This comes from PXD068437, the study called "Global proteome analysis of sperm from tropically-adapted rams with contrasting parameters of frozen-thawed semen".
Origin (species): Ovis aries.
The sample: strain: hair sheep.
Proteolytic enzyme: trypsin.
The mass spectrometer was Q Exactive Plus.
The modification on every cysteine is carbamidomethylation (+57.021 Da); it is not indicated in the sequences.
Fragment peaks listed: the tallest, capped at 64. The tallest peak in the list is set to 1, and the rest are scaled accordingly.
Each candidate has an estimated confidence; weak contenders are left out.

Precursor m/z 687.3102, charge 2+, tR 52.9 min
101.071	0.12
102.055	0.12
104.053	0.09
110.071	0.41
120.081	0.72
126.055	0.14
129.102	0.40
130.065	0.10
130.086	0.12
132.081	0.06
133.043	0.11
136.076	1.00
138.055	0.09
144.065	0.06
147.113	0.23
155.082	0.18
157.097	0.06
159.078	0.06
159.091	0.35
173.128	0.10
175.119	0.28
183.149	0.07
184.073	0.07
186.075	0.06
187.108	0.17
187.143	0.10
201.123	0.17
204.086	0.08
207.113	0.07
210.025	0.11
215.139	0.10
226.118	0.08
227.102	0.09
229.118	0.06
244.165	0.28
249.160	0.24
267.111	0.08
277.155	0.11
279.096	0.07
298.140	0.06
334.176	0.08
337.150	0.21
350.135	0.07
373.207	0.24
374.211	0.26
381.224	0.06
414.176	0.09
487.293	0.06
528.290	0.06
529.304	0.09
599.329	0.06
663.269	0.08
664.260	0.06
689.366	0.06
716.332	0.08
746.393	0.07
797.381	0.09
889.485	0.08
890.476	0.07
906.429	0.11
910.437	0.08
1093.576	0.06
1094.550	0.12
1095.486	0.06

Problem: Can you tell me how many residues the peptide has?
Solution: It has 12 residues.

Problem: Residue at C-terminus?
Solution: Lysine, written K.

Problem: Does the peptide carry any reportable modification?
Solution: Yes, it carries cyclisation to pyroglutamate on the N-terminus.

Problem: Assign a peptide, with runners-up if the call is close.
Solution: (pyro)-QAPGMCFAFHPK - 99%

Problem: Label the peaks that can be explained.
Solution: {"y1": 147.113, "y2": 244.165, "y3": 381.224, "y4": 528.290, "y5": 599.329, "y6": 746.393, "y7": 906.429, "b4": 337.150, "y1-H2O": 129.102, "y1-NH3": 130.086, "a2": 155.082, "APG internal": 226.118, "PGMCFA internal": 664.260, "Imm-Q": 101.071, "Imm-M": 104.053, "Imm-H": 110.071, "Imm-F": 120.081, "Imm-C(cam)": 133.043}